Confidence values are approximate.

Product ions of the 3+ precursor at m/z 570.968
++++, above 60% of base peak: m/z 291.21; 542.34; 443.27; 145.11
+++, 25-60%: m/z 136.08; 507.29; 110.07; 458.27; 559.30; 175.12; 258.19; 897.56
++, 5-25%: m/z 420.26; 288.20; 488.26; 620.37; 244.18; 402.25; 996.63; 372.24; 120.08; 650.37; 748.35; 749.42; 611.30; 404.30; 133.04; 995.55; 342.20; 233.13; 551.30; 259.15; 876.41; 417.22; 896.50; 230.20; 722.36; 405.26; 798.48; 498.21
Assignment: (itraq4)-NIAVPYC(cam)ELSEK(itraq4)
Confidence in the match: 0.99
Other contenders: n/a
Calculated monoisotopic mass: 1709.8902 Da
Intensity explained: 52%
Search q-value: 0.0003
From protein: Indoleamine 2,3-dioxygenase 1 (Ido1, P28776)
Taxon: Mus musculus
Observed mass: 1709.882 Da
Order not shown by the fragments: P5-C7
Ion assignments:
133.04,C(cam) immonium
136.08,Y immonium
145.11,cleaved tag
259.15,b1
291.21,y1
372.24,b2
402.25,y2-H2O
420.26,y2
443.27,b3
507.29,y3
542.34,b4
620.37,y4
749.42,y5

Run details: The sample comes from Mus musculus. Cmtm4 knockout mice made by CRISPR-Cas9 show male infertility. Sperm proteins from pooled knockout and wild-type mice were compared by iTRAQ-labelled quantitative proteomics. Sample details: material: sperm; itraq mix: Cmtm4 knockout and wild type. Enzyme used for proteolysis: trypsin. Spectra were acquired on Q Exactive.